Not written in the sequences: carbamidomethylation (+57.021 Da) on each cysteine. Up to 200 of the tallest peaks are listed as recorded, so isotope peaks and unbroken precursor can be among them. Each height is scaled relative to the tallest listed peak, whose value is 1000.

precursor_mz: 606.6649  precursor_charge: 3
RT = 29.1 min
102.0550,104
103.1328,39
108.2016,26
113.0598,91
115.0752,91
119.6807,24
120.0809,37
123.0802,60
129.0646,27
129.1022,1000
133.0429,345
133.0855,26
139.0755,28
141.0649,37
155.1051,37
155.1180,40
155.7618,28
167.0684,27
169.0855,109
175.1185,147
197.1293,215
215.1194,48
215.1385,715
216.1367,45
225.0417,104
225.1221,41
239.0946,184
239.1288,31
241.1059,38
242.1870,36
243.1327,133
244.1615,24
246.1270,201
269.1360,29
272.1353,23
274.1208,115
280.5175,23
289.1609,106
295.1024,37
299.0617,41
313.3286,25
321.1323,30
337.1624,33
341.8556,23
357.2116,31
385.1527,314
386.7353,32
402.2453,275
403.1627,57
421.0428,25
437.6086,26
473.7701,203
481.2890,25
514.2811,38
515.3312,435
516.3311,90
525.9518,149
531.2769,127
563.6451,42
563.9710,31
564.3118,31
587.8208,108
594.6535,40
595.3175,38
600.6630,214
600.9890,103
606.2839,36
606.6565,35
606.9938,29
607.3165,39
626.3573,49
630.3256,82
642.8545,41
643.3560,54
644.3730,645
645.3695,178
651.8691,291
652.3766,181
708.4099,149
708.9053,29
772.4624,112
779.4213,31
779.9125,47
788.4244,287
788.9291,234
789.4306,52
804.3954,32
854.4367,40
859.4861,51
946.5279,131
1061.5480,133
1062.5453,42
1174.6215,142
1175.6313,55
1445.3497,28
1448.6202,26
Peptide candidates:
- ELCIKLDSSKELLNR [99%]
Modifications: only the fixed ones
Chemical formula: C77H136N22O26S
Monoisotopic mass: 1816.9717 Da
Error: +0.7 ppm
Intensity explained: 67%
Bonds covered: 14 of 14
Protein match: Testis-specific gene 10 protein (TSGA10, Q9BZW7)
Residues: 513-527
Ion assignments:
ion	m/z
a1	102.06
immonium C(cam)	133.04
y1	175.12
a2	215.14
b2-H2O	225.12
internal IK	242.19
b2	243.13
internal LC-CO	246.13
y2-NH3	272.14
internal LC	274.12
y2	289.16
internal KLD	357.21
b3-H2O	385.15
y6++	386.74
y3	402.25
b3	403.16
y8++	473.77
y4	515.33
y4 13C	516.33
y13+++	525.95
y9++	531.28
y14+++	563.65
y10++	587.82
p-H2O+++	600.66
p-NH3+++	600.99
y5-H2O	626.36
y11-H2O++	642.85
y11-NH3++	643.36
y5	644.37
y11++	651.87
y11++ 13C	652.38
y12++	708.41
y12++ 13C	708.91
y6	772.46
y13-H2O++	779.42
y13-NH3++	779.91
y13++	788.42
y13++ 13C	788.93
y13++ 13C2	789.43
b7-H2O	854.44
y7	859.49
y8	946.53
y9	1061.55
y9 13C	1062.55
b10	1174.62
b10 13C	1175.63

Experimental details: Species of origin: Homo sapiens. Sample conditions: material: ejaculated spermatozoa. enzyme=trypsin. These are HCD spectra.